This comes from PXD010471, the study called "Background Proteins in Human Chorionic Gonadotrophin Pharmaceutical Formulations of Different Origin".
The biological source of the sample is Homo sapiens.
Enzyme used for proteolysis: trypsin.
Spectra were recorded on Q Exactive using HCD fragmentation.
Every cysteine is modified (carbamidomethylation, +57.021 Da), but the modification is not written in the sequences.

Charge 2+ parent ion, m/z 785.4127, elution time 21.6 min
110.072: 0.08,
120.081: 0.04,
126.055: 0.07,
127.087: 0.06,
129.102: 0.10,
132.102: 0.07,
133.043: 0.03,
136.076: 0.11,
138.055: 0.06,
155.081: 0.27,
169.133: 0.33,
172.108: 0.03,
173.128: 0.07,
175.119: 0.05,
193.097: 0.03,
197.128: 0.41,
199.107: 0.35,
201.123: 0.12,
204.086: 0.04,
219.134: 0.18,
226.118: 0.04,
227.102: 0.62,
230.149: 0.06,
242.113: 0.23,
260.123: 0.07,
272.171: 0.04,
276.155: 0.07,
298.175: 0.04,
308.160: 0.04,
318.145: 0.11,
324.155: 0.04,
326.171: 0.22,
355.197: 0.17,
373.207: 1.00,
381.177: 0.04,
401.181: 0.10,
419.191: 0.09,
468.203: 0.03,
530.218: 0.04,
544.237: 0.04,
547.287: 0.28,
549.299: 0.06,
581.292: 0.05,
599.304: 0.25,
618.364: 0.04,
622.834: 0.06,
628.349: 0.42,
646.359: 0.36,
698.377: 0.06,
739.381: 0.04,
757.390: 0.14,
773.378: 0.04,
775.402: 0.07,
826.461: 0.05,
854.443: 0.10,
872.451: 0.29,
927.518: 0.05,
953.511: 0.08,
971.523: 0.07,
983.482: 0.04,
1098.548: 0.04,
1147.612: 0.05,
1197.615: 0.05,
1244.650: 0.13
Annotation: 127.087 -> internal PG-CO, 132.102 -> y1, 136.076 -> imm. Y, 155.081 -> internal PG, 169.133 -> a2, 197.128 -> b2, 199.107 -> internal PE-CO, 201.123 -> y2-H2O, 219.134 -> y2, 227.102 -> internal PE, 230.149 -> internal TK, 242.113 -> internal PGS, 276.155 -> y3, 298.175 -> a3, 308.160 -> b3-H2O, 318.145 -> internal PGY, 324.155 -> internal PEP, 326.171 -> b3, 355.197 -> y4-H2O, 373.207 -> y4, 381.177 -> internal PEPG, 419.191 -> internal PGYT, 544.237 -> internal PEPGY, 547.287 -> internal PGYTK, 581.292 -> y6-H2O, 599.304 -> y6, 622.834 -> y12++, 646.359 -> internal PGYTKV, 698.377 -> y7, 826.461 -> y8, 854.443 -> b8-H2O, 872.451 -> b8, 927.518 -> y9, 953.511 -> b9-H2O, 971.523 -> b9, 1197.615 -> b11, 1244.650 -> y12
Hits: {"VPEPGYTKVPEPGSI": "high, 99%"}
PTMs: none | Formula: C72H112N16O23 | Monoisotopic mass: 1568.8086 Da | Intensity explained: 78% | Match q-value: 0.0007 | Organism: Homo sapiens | Neutral mass: 1568.811 Da | Termini: one end was not made by the enzyme | Residues the ladder does not order: V1-P2, P4-Y6, P10-E11